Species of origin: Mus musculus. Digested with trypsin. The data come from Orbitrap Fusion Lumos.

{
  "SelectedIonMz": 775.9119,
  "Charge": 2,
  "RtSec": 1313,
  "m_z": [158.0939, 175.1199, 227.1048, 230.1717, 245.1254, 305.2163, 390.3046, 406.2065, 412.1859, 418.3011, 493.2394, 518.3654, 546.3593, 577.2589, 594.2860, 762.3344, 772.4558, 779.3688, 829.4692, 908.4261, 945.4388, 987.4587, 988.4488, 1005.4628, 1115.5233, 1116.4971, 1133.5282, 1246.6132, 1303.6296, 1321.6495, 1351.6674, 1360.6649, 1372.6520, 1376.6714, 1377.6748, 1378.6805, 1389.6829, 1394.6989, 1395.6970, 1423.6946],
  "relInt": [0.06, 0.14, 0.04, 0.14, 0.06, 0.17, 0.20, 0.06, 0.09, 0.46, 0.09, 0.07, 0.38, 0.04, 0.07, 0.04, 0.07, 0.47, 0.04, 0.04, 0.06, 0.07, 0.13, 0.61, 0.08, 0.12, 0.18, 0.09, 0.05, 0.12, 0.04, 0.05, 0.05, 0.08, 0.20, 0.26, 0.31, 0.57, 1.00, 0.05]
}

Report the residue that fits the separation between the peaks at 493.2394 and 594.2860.
They sit 101.0466 apart, and that matches threonine (T) (residue mass 101.0477).

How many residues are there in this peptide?
It contains 12 residues.

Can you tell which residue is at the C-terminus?
Arginine, written R.

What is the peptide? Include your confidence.
[+304.2071]-LQPEGQTSGSSR
Posterior probability: 0.99

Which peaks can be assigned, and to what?
158.09  y1-NH3
175.12  y1
227.10  PE internal
245.13  y2-NH3
305.22  intact tag
390.30  a1
406.21  y4
412.19  QPEG internal
418.30  b1
493.24  y5
518.37  a2
546.36  b2
577.26  y6-NH3
594.29  y6
762.33  y8-NH3
772.46  b4
779.37  y8
987.46  y10-H2O
1005.46  y10
1115.52  y11-H2O
1116.50  y11-NH3
1133.53  y11